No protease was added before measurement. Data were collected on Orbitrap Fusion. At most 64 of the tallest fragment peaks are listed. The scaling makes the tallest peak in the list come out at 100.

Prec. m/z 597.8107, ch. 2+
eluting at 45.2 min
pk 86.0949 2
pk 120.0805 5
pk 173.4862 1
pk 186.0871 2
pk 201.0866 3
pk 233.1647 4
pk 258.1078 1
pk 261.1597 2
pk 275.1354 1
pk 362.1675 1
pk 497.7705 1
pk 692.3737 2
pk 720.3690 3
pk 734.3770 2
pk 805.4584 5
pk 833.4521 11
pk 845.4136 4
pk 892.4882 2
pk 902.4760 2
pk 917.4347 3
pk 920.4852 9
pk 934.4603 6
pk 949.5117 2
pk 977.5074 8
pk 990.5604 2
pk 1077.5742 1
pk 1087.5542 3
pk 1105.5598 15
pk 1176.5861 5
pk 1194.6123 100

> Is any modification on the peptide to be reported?
No, there is none to report.

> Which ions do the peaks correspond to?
[(86.0949, "imm. L/I"), (120.0805, "imm. F"), (201.0866, "y2-NH3"), (233.1647, "a2"), (258.1078, "y3-NH3"), (261.1597, "b2"), (275.1354, "y3"), (362.1675, "y4"), (692.3737, "a6"), (720.3690, "b6"), (805.4584, "a7"), (833.4521, "b7"), (892.4882, "a8"), (902.4760, "b8-H2O"), (917.4347, "y9-NH3"), (920.4852, "b8"), (934.4603, "y9"), (949.5117, "a9"), (977.5074, "b9"), (1077.5742, "a10"), (1087.5542, "b10-H2O"), (1105.5598, "b10"), (1194.6123, "parent")]

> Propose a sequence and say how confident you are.
#1 FLSRESLSGQA [99%]

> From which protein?
Putative cytochrome b-c1 complex subunit Rieske-like protein 1 (UQCRFS1P1, P0C7P4), residues 58 to 68; the same sequence is also encoded elsewhere (other genes: 1).

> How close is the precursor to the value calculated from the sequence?
The deviation from the calculated m/z of 597.8093 is +2.3 ppm.

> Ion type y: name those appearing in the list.
y3, y4 and y9.

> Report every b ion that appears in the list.
b2, b6, b7, b8, b9 and b10.